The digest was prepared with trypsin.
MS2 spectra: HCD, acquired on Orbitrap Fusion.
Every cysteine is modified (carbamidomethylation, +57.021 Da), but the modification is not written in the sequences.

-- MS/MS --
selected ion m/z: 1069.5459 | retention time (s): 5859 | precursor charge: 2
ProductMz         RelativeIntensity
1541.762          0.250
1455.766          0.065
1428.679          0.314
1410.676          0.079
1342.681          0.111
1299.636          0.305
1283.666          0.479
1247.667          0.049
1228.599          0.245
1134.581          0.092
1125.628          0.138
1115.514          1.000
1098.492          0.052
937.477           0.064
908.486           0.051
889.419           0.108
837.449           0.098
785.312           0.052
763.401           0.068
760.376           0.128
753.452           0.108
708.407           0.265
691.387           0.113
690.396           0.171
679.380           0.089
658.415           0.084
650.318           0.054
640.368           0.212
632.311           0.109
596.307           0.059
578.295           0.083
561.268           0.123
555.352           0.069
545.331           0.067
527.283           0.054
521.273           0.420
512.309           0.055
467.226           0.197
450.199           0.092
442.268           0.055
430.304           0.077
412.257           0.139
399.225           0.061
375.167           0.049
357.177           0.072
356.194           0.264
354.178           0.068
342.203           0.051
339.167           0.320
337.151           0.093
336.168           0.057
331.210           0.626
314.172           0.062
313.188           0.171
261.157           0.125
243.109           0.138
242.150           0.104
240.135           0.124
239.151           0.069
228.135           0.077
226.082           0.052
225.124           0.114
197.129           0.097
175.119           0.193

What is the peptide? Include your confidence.
ILNQQLEALPEEQWDGVR - 99%

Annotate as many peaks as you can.
  175.119 y1
  331.210 y3
  632.311 y5
  760.376 y6
  889.419 y7
  1115.514 y9
  1228.599 y10
  1299.636 y11
  650.318 y11++
  1428.679 y12
  1541.762 y13
  1098.492 y9-NH3
  1410.676 y12-H2O
  314.172 int. LEA
  356.194 int. LNQ
  785.312 int. PEEQWD

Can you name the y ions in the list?
y1, y3, y5, y6, y7, y9, y10, y11, y12 and y13.

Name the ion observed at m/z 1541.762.
m/z 1541.762 is assigned as y13, that is, the last 13 residues (LEALPEEQWDGVR), charge 1+.

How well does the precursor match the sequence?
Calculated m/z 1069.5475 implies an error of -1.5 ppm.